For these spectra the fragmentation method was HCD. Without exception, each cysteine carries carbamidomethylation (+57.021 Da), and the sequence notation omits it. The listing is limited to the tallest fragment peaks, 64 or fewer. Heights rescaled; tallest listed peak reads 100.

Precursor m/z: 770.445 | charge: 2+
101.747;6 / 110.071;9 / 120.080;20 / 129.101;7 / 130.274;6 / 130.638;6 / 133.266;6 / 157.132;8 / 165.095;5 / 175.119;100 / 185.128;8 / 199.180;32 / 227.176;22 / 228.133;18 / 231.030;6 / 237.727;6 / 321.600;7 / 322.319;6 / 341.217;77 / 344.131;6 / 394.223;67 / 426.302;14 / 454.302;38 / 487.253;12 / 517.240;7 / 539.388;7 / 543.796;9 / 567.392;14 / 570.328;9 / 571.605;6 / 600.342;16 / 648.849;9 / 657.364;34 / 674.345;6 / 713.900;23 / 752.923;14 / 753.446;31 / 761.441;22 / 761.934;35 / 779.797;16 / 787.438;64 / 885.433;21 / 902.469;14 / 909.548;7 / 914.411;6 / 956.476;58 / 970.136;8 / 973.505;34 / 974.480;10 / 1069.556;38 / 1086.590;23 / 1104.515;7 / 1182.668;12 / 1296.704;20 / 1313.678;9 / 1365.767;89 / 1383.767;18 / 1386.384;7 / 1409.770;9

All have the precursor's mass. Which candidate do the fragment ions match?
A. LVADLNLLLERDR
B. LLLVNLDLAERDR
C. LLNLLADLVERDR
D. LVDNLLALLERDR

The peptide is LLNLLADLVERDR (C). The counts of b and y ions that match are 3 for A, 5 for B, 18 for C and 3 for D.

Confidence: 0.99
Marked peaks:
175.119: y1
674.345: y5
787.438: y6
394.223: y6++
902.469: y7
973.505: y8
487.253: y8++
1086.590: y9
543.796: y9++
600.342: y10++
657.364: y11++
713.900: y12++
227.176: b2
341.217: b3
454.302: b4
567.392: b5
753.446: b7
1365.767: b12
885.433: y7-NH3
956.476: y8-NH3
1069.556: y9-NH3
1296.704: y11-NH3
648.849: y11-NH3++
1409.770: y12-NH3
199.180: a2
539.388: a5
761.441: parent-H2O++
761.934: parent-NH3++
157.132: int. LA-CO
185.128: int. LA
228.133: int. LN